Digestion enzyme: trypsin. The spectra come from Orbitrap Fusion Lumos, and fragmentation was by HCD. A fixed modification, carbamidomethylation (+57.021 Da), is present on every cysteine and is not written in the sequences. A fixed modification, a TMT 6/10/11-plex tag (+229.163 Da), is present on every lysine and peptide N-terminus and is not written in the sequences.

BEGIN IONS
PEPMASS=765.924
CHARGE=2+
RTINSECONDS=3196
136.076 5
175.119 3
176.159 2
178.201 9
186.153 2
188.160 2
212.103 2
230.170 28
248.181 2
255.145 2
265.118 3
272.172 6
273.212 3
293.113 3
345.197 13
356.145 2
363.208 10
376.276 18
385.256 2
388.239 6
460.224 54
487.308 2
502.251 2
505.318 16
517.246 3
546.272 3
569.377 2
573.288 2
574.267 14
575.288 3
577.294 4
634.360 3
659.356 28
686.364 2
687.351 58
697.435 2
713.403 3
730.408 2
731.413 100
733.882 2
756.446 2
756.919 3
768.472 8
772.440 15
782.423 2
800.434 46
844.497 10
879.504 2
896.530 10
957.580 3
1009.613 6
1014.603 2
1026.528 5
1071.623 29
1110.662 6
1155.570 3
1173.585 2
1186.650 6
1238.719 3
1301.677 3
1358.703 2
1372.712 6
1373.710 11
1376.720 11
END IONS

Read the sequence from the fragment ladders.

The neutral mass calculated from the precursor m/z 765.924 and charge 2+ is 1529.833 Da.

Series: y; read from: C-terminus; start: water plus a proton (19.018):
y1 376.276: +357.258 = K(+229.16)
y2 505.318: +129.042 = E
y3 634.360: +129.042 = E
y4 731.413: +97.053 = P
y5 844.497: +113.084 = L/I
y6 957.580: +113.083 = L/I
y7 1014.603: +57.023 = G
y8 1071.623: +57.020 = G
y9 1186.650: +115.027 = a mass that would fit D
Delta mass, final y ion to intact peptide (MH+): 344.19 = D with the terminal +229.16

From a start of one proton (1.007), the b ions read from the N-terminal end:
b1 345.197: +344.190 = D with the terminal +229.16
b2 460.224: +115.027 = a mass that would fit D
b3 517.246: +57.022 = G
b4 574.267: +57.021 = G
b5 687.351: +113.084 = L/I
b6 800.434: +113.083 = L/I
b8 1026.528: +226.094 = a gap (could be E + P, in either order)
b9 1155.570: +129.042 = E
Gap from the last b ion to MH+ - H2O: 357.26 = K(+229.16)

These singly charged ions give only part of the sequence: D[115.027]GGLLPEEK. Leu and Ile weigh the same, so both are written L.

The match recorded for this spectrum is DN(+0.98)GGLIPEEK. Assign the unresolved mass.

The gap of 115.027 is N(+0.98), calculated 115.027.
The whole peptide comes to 1529.834 Da, against 1529.833 measured.

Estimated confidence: 99%
Identified fragments: 731.413 y4+, 687.351 b5+, 460.224 b2+, 800.434 b6+, 1071.623 y8+, 230.170 cleaved tag, 659.356 a5+, 376.276 y1+, 505.318 y2+, 772.440 a6+, 574.267 b4+, 345.197 b1+, 844.497 y5+, 1186.650 y9+, 1026.528 b8+, 1155.570 b9+, 517.246 b3+, 756.919 precursor-H2O++, 634.360 y3+, 713.403 y4-H2O+, 546.272 a4+, 957.580 y6+, 1014.603 y7+, 356.145 internal PEE, 487.308 y2-H2O+, 782.423 b6-H2O+